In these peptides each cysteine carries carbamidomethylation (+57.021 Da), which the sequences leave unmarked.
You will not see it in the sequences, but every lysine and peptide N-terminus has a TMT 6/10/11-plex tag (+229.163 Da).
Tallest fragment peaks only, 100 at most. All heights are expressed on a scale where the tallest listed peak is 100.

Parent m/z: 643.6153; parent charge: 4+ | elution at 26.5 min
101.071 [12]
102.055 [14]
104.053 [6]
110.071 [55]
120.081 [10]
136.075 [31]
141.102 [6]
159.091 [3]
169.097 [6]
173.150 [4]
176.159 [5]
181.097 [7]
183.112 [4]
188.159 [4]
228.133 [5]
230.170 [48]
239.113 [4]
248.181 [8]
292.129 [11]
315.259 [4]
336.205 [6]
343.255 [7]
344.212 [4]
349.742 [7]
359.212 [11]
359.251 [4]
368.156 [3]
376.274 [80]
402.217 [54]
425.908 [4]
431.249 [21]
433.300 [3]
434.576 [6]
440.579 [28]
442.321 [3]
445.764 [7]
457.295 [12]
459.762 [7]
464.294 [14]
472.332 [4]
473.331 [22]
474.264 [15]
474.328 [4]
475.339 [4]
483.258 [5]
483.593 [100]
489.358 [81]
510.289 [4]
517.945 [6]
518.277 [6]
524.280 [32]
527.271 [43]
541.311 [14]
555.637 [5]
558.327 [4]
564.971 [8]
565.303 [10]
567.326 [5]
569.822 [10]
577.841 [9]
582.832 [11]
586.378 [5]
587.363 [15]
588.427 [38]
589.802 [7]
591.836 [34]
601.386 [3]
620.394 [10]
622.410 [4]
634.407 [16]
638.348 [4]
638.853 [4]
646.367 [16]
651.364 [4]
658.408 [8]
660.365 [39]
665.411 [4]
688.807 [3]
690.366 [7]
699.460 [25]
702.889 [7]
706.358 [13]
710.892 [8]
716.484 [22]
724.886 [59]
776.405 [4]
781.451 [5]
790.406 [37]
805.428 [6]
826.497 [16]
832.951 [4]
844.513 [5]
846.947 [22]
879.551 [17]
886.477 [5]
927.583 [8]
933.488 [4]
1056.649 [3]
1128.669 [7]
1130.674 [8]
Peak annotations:
376.274,y1
489.358,y2
588.427,y3
716.484,y4
879.551,y5
402.217,b2
336.205,b4(2+)
541.311,b8(2+)
591.836,b9(2+)
660.365,b10(2+)
440.579,b10(3+)
724.886,b11(2+)
483.593,b11(3+)
790.406,b12(2+)
527.271,b12(3+)
846.947,b13(2+)
564.971,b13(3+)
359.251,y1-17
472.332,y2-17
699.460,y4-17
582.832,b9-18(2+)
651.364,b10-18(2+)
141.102,int. PA-28
169.097,int. PA
228.133,int. QV
239.113,int. TH
292.129,int. YQ
368.156,int. ETH
101.071,Imm-Q
102.055,Imm-E
104.053,Imm-M
110.071,Imm-H
136.075,Imm-Y
230.170,tag ion
565.303,b13(3+)+i
Matches:
#1 GDIRPAIETHEMLYQVIK (prob. 99%)
Modifications: only the fixed ones
Chemical formula: C110[13C]8H193N27[15N]2O32S
Calculated monoisotopic mass: 2570.4296 Da
Backbone bonds with an ion: 12 of 17
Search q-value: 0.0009
Protein match: alpha-1,2-Mannosidase (EDEM3, A0A8V0YJ07)
Location: 364-381
Order taken from the database: G1-D2, I3-R4, P5-E8

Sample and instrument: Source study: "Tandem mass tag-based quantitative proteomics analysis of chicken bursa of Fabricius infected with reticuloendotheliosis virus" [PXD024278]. Sample origin: Gallus gallus. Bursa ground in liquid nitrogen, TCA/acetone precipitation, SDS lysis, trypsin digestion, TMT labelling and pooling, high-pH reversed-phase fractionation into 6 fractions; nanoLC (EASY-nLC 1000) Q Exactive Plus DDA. Digest: trypsin. The mass spectrometer used was Q Exactive Plus, with HCD as the fragmentation method.